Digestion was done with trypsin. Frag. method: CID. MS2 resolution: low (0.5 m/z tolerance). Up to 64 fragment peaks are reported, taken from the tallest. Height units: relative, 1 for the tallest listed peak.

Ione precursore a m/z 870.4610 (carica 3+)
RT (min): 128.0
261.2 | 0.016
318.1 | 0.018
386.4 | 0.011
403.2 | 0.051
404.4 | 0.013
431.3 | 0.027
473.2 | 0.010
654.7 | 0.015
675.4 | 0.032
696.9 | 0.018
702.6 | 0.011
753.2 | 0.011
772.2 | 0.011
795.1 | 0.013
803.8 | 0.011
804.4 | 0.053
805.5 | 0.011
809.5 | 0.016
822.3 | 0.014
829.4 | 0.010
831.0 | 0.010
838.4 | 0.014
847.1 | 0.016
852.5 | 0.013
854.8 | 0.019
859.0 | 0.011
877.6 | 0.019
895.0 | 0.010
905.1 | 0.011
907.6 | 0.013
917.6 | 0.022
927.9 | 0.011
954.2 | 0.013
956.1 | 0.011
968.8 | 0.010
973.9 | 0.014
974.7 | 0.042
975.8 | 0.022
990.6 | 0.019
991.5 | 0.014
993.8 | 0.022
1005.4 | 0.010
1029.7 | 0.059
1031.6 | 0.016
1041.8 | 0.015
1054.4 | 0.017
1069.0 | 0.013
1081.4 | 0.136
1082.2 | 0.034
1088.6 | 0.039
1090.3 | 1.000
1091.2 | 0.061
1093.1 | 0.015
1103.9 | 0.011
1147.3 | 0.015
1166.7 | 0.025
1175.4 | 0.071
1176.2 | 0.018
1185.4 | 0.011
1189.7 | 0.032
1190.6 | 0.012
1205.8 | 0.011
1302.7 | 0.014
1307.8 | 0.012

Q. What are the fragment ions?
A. y6 675.4 | y7 +E 804.4 | y8 +L 917.6 | y9 +G 974.7 | y10 +N 1088.6 | y11 +T 1189.7 | y20(2+) 1090.3 | y22(2+) +GI 1175.4 | b4 431.3 | y20-18(2+) 1081.4 | y7 13C 805.5 | y9 13C 975.8 | y11 13C 1190.6

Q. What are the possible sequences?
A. LFGIPMGIK[Label:13C(6)15N(2)]DNIITNGLETTC[Carbamidomethyl]ASK[Label:13C(6)15N(2)]
Match confidence: 0.99

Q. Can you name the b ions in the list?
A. b4.